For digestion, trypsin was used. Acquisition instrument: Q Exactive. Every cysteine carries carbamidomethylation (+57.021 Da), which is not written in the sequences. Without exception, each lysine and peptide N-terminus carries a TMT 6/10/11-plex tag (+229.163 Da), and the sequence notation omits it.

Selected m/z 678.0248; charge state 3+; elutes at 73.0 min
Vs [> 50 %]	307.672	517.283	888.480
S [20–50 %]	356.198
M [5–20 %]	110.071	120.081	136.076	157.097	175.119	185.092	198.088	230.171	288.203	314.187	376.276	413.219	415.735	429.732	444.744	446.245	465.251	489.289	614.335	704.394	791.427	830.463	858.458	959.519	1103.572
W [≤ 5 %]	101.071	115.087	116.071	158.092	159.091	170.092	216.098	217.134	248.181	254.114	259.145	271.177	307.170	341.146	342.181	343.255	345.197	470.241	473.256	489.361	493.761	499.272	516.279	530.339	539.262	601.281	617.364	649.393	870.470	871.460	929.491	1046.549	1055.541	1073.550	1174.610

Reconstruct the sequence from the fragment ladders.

A precursor at m/z 678.0248 with charge 3+ means a neutral mass of 2031.053 Da.

From a start of water plus a proton (19.018), the y ions read from the C-terminal end:
y1 175.119: +156.101 = R
y2 288.203: +113.084 = L/I
y(n) 617.364: +329.161 = an unassigned stretch
y(n) 704.394: +87.030 = S
y(n) 791.427: +87.033 = S
y(n) 888.480: +97.053 = P
y(n) 959.519: +71.039 = A
y(n) 1046.549: +87.030 = S
y(n) 1103.572: +57.023 = G
y(n) 1174.610: +71.038 = A
Gap from the last y ion to MH+: 857.45 = an unassigned stretch

b series from the N-terminal end, starting value H+ (1.007):
b1 345.197: +344.190 = D with the terminal +229.16
b2 446.245: +101.048 = T
b3 517.283: +71.038 = A
b4 614.335: +97.052 = P
b6 858.458: +244.123 = possibly F + P, or L/I + M (order not shown)
b7 929.491: +71.033 = A
b9 1073.550: +144.059 = possibly G + S (order not shown)

Combined: DTAP{244.123}AGSAPSS{329.161}LR. These steps give only the mass of each gap. Mass does not tell L from I, so L stands for either.

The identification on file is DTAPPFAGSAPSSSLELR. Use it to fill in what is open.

244.123 = PF (calculated 244.121)
329.161 = SLE (calculated 329.159)
Its calculated mass is 2031.048 Da, and the precursor gives 2031.053.

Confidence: firm, 99%
Peak identities: 120.08 immonium F; 157.10 int. PS-CO; 158.09 y1-NH3; 175.12 y1; 185.09 int. PS; 198.09 int. AGS-H2O; 216.10 int. AGS; 230.17 intact tag; 271.18 y2-NH3; 288.20 y2; 342.18 int. PPF; 345.20 b1; 413.22 int. APPF; 444.74 y8²⁺; 446.25 b2; 470.24 int. PPFAG; 489.29 a3; 499.27 b3-H2O; 517.28 b3; 601.28 int. PSSSLE; 614.34 b4; 617.36 y5; 704.39 y6; 791.43 y7; 830.46 a6; 858.46 b6; 870.47 y8-H2O; 871.46 y8-NH3; 888.48 y8; 929.49 b7; 959.52 y9; 1046.55 y10; 1055.54 b9-H2O; 1073.55 b9; 1103.57 y11; 1174.61 y12